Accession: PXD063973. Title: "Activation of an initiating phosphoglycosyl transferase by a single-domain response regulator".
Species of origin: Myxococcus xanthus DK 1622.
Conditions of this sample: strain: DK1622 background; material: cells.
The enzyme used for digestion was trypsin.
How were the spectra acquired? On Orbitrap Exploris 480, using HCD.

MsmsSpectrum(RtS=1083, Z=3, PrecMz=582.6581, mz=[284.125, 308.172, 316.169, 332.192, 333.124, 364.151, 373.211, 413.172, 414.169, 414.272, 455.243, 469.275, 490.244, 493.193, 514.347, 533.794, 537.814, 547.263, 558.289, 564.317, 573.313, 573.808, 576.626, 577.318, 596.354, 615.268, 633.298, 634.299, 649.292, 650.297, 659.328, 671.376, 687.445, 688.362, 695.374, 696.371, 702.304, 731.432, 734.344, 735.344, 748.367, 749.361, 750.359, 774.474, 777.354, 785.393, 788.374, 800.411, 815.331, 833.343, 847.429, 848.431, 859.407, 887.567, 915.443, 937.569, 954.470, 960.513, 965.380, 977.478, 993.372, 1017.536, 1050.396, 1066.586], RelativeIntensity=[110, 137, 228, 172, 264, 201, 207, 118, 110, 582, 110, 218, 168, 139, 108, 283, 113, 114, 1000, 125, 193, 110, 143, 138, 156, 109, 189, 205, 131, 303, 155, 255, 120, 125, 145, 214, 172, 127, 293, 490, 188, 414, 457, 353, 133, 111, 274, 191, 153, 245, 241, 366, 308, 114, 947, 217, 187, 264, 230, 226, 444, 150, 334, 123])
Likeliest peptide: RVVC[+57.0215]SGEALSAELVKK (prob. 90%)
Chemical formula: C74H132N22O24S; Calculated mass: 1744.9506 Da; Precursor mass error: +1.1 ppm; Cleavages seen: 6 of 15; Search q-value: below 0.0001; Taxon: Myxococcus xanthus; Order taken from the database: R1-V3, C4-G6, A11-K16
Peak assignments:
* 564.317 = y_11-NH3^2
* 659.328 = b_6
* 687.445 = y_6
* 696.371 = y_13^2
* 774.474 = y_7
* 788.374 = b_7
* 859.407 = b_8
* 887.567 = y_8
* 954.470 = b_9-H2O
Probable co-eluting peptide: TFDELPENAK, 2+, precursor 582.28. Ions: y_3 332.192, b_3 364.151, b_4 493.193, y_5 558.289, y_6 671.376, y_8 915.443